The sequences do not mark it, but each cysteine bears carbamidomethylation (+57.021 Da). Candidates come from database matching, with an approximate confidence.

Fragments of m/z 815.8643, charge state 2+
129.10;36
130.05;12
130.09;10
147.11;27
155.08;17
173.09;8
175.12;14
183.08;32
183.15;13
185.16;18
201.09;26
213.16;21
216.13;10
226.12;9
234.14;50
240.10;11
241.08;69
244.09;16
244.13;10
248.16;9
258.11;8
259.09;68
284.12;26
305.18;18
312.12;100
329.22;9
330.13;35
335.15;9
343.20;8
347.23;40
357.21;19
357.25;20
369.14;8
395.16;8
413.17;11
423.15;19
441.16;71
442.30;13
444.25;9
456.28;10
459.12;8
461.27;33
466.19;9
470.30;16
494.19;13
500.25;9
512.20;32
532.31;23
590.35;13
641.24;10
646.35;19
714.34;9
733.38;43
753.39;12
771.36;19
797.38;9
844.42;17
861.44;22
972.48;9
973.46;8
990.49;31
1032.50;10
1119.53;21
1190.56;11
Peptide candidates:
1. [Gln->pyro-Glu]-QAEEAEEQSNANLSK | near certain, 99%
Calculated mass: 1629.7118 Da
Precursor error: +1.4 ppm
Explained intensity: 74%
Backbone bonds with an ion: 13 of 14
Protein match: Myosin-8 (MYH8, P13535)
Protein positions: 1884-1898
Species: Homo sapiens
Precursor neutral mass: 1629.714 Da
Order not fixed by the main ion series: Q1-A2
Annotation: 312.12 is b_3; 441.16 is b_4; 241.08 is internal-EE-18; 259.09 is internal-EE; 234.14 is y_2; 733.38 is y_7; 347.23 is y_3; 129.10 is y_1-18; 330.13 is internal-AEE; 461.27 is y_4; 512.20 is b_5; 183.08 is b_2; 990.49 is y_9; 147.11 is y_1; 201.09 is internal-AE; 284.12 is a_3; 532.31 is y_5; 861.44 is y_8; 1119.53 is y_10; 423.15 is b_4-18; 646.35 is y_6; 844.42 is y_8-17; 155.08 is a_2; 494.19 is b_5-18; 240.10 is internal-EQ-18; 1190.56 is y_11; 413.17 is a_4; 130.09 is y_1-17; 216.13 is y_2-18; 641.24 is b_6; 444.25 is y_4-17; 329.22 is y_3-18; 972.48 is y_9-18; 973.46 is y_9-17; 258.11 is internal-EQ; 173.09 is internal-AE-28

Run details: Sample species: Homo sapiens. Recorded for this sample: clinical group: histologically normal; time: fetal; material: liver; extract: basic reversed-phase peptide fractionation; method: basic reversed-phase fractionation, LTQ Orbitrap Elite; fraction: 21. Digestion enzyme: trypsin. Fragmentation: HCD.